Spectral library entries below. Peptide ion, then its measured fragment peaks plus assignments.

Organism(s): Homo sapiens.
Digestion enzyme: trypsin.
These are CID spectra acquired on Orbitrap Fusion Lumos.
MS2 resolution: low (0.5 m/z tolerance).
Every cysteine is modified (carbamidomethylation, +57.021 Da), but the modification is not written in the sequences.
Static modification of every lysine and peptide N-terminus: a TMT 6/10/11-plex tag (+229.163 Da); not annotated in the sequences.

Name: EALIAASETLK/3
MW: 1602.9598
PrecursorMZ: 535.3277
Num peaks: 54
342.3 2
351.3 2
364.3 10 b5(2+)
372.8 2
375.6 2
376.3 69 y1
377.3 4 y1 13C
394.8 9 y5-H2O(2+)
399.8 21 b6(2+)
403.8 1
416.3 7
422.4 3
429.5 1
430.3 5 b2
434.4 6 b7-H2O(2+)
443.4 7 b7(2+)
465.8 2 y7-H2O(2+)
471.4 1
479.9 2
489.5 24 y2
490.5 1 y2 13C
498.9 23 b8-H2O(2+)
507.9 7 b8(2+)
515.3 2
517.4 2
523.4 36
524.4 4
529.4 32 precursor-H2O(3+)
543.5 2
544.4 2
545.4 3
549.4 15 b9-H2O(2+)
558.4 40 b9(2+)
572.4 2 y3-H2O
590.5 21 y3
591.7 2
595.0 13
605.9 100 b10-H2O(2+)
615.0 44 b10(2+)
631.4 2
656.4 6 b4
701.5 5 y4-H2O
719.5 2 y4
727.5 9 b5
728.5 2 b5 13C
744.5 2
788.5 6 y5-H2O
798.6 11 b6
802.6 1
806.6 2
859.6 1
867.6 1
885.6 3 b7
1097.7 1
Estimated confidence: 99%

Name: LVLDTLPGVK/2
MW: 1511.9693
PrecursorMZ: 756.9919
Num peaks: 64
230.2 7
315.3 5 a1
343.3 14 b1
376.4 17 y1
414.4 4 a2
442.4 21 b2
475.4 5 y2
505.4 8
532.5 4 y3
555.5 13 b3
626.5 2
628.5 3
629.5 100 y4
669.3 2
670.6 57 b4
671.7 2 b4 13C
678.2 2
681.2 2
711.1 2
719.6 2
725.0 2
727.6 4
732.4 3
733.2 3
735.1 4
736.1 2
737.1 2
739.3 10
740.4 3
742.6 9 y5
745.6 4
748.1 12 precursor-H2O(2+)
770.4 2
771.6 19 b5
791.3 3
797.2 3
825.7 2 y6-H2O
835.1 11
840.7 5
843.6 40 y6
844.5 3 y6 13C
856.6 5 a6
866.7 17 b6-H2O
883.8 3
884.7 50 b6
885.6 3 b6 13C
949.8 3
958.7 19 y7
999.6 2
1000.6 2
1014.5 2
1030.1 4
1038.7 3 b8
1071.0 6
1071.8 25 y8
1109.8 2 a9
1137.8 10 b9
1170.8 17 y9
1283.9 5
1355.0 8
1355.9 8
1356.9 4
1357.9 5
1358.9 6
Estimated confidence: 99%